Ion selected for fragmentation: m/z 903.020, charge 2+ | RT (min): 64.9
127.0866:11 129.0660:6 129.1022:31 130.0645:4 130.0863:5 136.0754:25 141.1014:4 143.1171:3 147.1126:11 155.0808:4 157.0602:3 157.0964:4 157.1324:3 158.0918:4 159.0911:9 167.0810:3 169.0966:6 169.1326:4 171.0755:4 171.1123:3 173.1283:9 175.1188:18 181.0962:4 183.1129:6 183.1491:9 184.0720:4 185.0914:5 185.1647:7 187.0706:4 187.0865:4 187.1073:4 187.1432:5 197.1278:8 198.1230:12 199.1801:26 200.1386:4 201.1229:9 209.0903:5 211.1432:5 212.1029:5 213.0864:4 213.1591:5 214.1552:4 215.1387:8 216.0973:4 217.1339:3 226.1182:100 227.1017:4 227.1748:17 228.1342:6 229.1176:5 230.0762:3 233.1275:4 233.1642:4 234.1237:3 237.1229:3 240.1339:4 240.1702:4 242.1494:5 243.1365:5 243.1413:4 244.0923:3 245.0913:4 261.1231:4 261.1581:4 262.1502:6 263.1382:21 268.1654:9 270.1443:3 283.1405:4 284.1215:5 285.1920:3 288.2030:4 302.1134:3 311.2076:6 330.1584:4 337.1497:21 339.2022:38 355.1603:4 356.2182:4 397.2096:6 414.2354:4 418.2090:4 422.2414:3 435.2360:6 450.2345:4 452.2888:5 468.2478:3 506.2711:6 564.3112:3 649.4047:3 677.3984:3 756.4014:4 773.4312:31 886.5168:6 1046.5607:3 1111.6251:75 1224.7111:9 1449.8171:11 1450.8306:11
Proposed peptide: LLEPQLPQLPGIAPYR
Certainty: confident, 99%
Formula: C85H137N21O22
Calculated mass: 1804.0247 Da
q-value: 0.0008
Neutral mass: 1804.025 Da
Residues the ladder does not order: P4-Q5, P7-Q8, P10-I12, P14-Y15
Matched peaks: 136.08 is imm Y; 158.09 is y1-17; 175.12 is y1; 199.18 is a2; 227.17 is b2; 242.15 is internal GIA; 268.17 is internal LPG; 337.15 is internal EPQ-18; 339.20 is internal PQL; 355.16 is internal EPQ; 356.22 is b3; 418.21 is y3-17; 435.24 is y3; 452.29 is internal LPQL; 468.25 is internal LEPQ; 506.27 is y4; 564.31 is internal PQLPQ; 677.40 is internal PQLPQL; 756.40 is y7-17; 773.43 is y7; 886.52 is y8; 1111.63 is y10; 1224.71 is y11; 1449.82 is y13; 1450.83 is b14-17

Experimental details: Protein digestion was performed with trypsin. Fragmentation method: HCD.